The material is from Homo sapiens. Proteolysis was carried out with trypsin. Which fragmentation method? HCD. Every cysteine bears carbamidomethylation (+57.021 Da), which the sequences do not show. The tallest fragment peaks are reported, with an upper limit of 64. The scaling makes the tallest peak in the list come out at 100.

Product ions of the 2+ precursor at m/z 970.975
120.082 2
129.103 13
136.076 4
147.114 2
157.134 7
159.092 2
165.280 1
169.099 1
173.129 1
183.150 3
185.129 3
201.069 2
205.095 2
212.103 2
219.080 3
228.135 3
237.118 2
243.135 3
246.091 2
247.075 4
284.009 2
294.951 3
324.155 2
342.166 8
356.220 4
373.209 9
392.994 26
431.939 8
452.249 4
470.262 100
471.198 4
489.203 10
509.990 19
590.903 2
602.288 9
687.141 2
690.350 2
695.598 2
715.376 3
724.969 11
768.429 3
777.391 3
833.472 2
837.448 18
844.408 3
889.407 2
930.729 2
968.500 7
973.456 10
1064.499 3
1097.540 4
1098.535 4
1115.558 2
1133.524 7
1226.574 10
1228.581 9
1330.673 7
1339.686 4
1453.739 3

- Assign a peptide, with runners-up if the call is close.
  N(deam)MLELLEEMPNGVPPEK
Probability correct: 0.99

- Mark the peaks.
  y1-H2O at 129.103, y1 at 147.114, int. PN at 212.103, a2 at 219.080, int. LE at 243.135, b2 at 247.075, int. PPE at 324.155, int. LEL at 356.220, y3 at 373.209, y4-H2O at 452.249, y4 at 470.262, b4-H2O at 471.198, b4 at 489.203, b5 at 602.288, b6 at 715.376, y8 at 837.448, b7 at 844.408, y9 at 968.500, b8 at 973.456, y10 at 1097.540, y10+i at 1098.535, y11 at 1226.574

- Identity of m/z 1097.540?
  m/z 1097.540 is due to y10, that is, the last 10 residues (EMPNGVPPEK), charge 1+.

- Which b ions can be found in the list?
  b2, b4, b5, b6, b7 and b8.